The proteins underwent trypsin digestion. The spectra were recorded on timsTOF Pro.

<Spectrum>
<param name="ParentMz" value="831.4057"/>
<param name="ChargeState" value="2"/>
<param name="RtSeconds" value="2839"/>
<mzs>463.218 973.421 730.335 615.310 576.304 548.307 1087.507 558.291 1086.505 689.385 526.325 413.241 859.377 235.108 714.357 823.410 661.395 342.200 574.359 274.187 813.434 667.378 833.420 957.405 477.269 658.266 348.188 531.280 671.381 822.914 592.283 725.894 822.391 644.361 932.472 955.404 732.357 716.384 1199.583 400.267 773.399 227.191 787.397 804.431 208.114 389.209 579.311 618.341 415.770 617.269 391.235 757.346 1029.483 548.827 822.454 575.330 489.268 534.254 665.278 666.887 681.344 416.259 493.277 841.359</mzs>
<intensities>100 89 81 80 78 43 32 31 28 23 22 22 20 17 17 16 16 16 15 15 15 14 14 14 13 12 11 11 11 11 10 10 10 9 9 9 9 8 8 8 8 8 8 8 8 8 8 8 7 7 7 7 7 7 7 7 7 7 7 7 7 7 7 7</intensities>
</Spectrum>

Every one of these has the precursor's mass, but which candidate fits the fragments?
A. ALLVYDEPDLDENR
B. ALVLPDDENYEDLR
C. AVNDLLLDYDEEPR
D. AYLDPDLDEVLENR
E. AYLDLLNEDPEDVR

Choose E, AYLDLLNEDPEDVR. The b and y ion matches total 0 for A, 0 for B, 0 for C, 6 for D and 15 for E.

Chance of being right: 0.99
Interpreted peaks:
ion	m/z
b(2)	235.11
y(2)	274.19
int. LDL	342.20
b(3)	348.19
y(3)	389.21
b(4)	463.22
a(5)	548.31
b(5)-H2O	558.29
b(5)	576.30
y(5)	615.31
a(6)	661.40
b(6)-H2O	671.38
b(6)	689.39
y(12)(2+)	714.36
y(6)	730.34
precursor-H2O(2+)	822.39
y(7)	859.38
b(8)	932.47
y(8)-H2O	955.40
y(8)	973.42
b(9)-H2O	1029.48
y(9)	1086.51
y(9) 13C	1087.51
y(10)	1199.58